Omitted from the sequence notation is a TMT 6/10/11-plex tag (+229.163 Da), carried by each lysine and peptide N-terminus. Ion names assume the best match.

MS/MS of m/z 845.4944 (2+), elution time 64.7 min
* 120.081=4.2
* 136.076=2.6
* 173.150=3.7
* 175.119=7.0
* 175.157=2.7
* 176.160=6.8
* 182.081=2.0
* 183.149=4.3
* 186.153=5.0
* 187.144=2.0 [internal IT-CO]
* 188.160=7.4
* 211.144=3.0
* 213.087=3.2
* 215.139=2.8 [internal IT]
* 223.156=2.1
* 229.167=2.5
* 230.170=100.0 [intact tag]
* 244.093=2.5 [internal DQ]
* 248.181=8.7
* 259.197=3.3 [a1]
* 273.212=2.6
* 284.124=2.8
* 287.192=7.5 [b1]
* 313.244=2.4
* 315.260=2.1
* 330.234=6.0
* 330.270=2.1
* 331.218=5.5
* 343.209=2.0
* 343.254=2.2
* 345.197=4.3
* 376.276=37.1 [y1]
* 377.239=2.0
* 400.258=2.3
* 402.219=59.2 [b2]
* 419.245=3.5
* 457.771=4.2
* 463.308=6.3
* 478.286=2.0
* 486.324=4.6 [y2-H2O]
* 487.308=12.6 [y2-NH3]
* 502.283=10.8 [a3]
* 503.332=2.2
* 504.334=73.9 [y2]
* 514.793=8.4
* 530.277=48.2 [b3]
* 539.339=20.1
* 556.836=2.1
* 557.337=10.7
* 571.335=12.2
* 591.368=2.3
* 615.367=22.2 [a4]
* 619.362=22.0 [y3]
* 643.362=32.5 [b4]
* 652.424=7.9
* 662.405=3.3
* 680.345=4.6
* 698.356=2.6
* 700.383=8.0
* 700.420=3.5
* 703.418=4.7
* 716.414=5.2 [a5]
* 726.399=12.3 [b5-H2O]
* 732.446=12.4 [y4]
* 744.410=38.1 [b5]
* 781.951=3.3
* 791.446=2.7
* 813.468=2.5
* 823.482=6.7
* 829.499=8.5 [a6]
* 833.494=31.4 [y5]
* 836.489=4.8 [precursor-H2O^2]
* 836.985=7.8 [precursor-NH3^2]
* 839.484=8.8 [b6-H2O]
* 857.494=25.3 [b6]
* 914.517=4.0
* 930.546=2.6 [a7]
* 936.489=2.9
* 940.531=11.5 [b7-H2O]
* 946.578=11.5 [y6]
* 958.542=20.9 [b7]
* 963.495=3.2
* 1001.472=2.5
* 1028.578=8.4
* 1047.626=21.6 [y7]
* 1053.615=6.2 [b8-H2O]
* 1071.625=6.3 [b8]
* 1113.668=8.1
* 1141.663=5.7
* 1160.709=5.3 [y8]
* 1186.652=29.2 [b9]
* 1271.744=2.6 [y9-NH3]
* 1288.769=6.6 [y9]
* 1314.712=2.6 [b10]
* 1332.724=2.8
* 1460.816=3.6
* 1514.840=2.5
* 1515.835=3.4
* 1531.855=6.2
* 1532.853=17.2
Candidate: GDQITITIDQK 99%
Calculated mass: 1688.9714 Da; Error: +1.7 ppm; Share of listed intensity explained: 71%; Backbone bonds with an ion: 10 of 10

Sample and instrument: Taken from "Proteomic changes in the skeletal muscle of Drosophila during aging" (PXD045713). Sample source (organism): Drosophila melanogaster. Recorded for this sample: run type: fraction series; strain: w1118; material: thorax (skeletal muscle), male; mixed conditions: age 1 week and 8 weeks; fraction: 15. The digesting enzyme was trypsin. Recorded with HCD fragmentation (instrument: Orbitrap Fusion).